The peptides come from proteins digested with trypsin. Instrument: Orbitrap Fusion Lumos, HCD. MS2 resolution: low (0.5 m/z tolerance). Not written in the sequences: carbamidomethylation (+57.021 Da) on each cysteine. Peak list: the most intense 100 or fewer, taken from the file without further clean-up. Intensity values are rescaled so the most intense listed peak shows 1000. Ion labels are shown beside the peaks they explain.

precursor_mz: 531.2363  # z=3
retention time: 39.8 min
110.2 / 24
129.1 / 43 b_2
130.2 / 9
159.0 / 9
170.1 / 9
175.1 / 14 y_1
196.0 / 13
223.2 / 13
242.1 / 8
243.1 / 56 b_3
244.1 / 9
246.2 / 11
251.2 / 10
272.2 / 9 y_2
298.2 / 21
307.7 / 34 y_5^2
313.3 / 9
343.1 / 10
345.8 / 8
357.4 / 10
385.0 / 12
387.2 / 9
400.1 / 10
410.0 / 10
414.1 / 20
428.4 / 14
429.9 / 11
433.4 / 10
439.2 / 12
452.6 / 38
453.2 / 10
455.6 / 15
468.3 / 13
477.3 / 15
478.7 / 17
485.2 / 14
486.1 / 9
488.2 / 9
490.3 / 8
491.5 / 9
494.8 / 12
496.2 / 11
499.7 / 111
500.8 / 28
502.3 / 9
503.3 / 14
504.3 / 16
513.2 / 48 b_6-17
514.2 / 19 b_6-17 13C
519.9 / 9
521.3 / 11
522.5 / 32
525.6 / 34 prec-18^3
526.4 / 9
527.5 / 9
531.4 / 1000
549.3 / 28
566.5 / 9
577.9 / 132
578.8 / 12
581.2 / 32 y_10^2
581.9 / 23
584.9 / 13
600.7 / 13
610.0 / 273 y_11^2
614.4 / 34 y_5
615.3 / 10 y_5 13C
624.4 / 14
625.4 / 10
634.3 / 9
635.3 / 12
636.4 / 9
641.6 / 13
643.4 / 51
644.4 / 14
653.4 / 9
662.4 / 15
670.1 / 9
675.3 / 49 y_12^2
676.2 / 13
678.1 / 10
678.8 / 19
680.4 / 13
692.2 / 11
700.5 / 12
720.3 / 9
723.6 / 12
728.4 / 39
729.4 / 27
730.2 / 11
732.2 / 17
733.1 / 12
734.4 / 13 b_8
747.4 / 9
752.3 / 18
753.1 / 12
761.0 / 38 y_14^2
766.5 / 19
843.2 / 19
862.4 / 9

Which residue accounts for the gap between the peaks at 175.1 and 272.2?
The residue mass of proline (P) is 97.1, which matches the gap of 97.1.

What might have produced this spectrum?
  AGNMGVGM[Oxidation]EDGERPR (99%)

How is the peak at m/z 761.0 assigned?
The signal at m/z 761.0 corresponds to y_14^2, namely the last 14 residues (GNMGVGMEDGERPR), charge 2+.

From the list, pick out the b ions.
b2, b3 and b8.

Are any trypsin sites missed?
None present.